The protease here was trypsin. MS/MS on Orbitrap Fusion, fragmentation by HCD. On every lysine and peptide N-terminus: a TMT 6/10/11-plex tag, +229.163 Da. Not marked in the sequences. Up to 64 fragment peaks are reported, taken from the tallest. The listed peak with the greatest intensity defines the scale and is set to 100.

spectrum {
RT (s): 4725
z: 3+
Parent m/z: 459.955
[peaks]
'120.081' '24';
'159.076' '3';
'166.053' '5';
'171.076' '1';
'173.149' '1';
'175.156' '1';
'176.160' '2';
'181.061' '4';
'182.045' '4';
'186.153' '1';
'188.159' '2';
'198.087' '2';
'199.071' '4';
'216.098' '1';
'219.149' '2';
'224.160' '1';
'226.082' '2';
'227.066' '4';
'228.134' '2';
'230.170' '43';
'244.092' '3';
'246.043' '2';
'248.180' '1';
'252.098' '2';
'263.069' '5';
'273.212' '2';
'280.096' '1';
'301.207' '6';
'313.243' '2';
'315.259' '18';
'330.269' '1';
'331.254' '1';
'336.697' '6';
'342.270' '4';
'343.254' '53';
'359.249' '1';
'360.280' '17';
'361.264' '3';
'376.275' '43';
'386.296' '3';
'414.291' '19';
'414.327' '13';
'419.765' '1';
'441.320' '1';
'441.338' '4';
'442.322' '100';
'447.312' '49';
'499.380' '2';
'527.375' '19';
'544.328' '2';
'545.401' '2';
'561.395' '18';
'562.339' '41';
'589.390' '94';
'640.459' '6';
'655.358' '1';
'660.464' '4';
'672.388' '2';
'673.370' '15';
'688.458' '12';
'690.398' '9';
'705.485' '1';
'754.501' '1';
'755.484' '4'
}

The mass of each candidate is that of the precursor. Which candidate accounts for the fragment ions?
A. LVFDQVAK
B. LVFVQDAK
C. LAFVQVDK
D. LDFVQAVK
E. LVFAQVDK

Best fit: B

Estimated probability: 99%
Peak assignments:
immonium F 120.081
int(QD-CO) 216.098
y(2)²⁺ 224.160
int(VQ) 228.134
whole tag 230.170
int(QD) 244.092
a(1) 315.259
y(4)-H2O²⁺ 336.697
b(1) 343.254
y(1)-NH3 359.249
y(1) 376.275
a(2) 414.327
b(2) 442.322
y(2) 447.312
y(3)-H2O 544.328
a(3) 561.395
y(3) 562.339
b(3) 589.390
a(4) 660.464
y(4)-H2O 672.388
y(4)-NH3 673.370
b(4) 688.458
y(4) 690.398